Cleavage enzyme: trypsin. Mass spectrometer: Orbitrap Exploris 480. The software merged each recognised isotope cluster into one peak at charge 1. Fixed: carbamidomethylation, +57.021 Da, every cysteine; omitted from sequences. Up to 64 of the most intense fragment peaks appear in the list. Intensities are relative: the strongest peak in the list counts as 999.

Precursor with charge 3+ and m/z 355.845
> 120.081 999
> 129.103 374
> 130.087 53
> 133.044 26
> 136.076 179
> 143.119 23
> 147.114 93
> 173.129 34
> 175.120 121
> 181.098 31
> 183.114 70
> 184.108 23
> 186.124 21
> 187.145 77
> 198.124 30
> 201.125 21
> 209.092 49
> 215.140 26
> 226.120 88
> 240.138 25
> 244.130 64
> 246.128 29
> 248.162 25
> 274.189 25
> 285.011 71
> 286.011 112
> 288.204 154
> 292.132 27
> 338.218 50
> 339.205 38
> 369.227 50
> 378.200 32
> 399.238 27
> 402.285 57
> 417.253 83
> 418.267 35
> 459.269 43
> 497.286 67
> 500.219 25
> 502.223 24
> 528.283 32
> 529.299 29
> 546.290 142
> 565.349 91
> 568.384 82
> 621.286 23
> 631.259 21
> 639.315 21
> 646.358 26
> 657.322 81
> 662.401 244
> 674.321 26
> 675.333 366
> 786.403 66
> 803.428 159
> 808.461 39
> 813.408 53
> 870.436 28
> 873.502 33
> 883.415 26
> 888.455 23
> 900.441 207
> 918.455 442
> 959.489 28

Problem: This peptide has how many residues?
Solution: It contains 8 residues.

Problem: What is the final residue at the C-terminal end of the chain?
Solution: Arginine, R.

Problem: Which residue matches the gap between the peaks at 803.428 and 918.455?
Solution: Measured gap 115.027 versus residue mass 115.027: a match to aspartate (D).

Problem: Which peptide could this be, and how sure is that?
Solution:
  FDKEEEIR (99%)

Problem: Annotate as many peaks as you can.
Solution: {"Imm-F": 120.081, "y7": 918.455, "y5": 675.333, "y7-H2O": 900.441, "y6": 803.428, "y2": 288.204, "y4": 546.290, "y1": 175.120, "y5-H2O": 657.322, "y6-NH3": 786.403, "internal DK": 244.130, "y4-H2O": 528.283, "y3-H2O": 399.238}